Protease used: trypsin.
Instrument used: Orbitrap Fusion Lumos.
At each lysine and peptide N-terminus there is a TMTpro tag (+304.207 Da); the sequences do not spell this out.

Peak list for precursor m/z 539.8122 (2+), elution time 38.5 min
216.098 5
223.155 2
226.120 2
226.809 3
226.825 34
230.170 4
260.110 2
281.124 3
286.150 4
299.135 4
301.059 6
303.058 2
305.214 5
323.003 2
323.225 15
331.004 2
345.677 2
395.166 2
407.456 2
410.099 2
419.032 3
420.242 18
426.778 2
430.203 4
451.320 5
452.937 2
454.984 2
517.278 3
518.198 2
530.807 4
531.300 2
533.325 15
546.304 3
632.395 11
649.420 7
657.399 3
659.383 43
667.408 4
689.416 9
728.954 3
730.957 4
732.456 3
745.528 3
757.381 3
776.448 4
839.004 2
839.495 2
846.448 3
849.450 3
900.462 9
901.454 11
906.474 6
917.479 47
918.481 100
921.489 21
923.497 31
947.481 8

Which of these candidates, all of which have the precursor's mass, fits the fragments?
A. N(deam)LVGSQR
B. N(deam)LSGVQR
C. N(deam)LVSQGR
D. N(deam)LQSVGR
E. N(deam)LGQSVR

A
b and y ions that find a matching peak: 7 for A, 5 for B, 5 for C, 4 for D and 4 for E.

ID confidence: 98%
Interpreted peaks: [(546.30, "y5+"), (659.38, "y6+"), (420.24, "b1+"), (533.33, "b2+"), (632.40, "b3+"), (689.42, "b4+"), (776.45, "b5+"), (286.15, "y2-NH3+"), (430.20, "y4-NH3+"), (530.81, "precursor-H2O++"), (531.30, "precursor-NH3++"), (305.21, "intact tag")]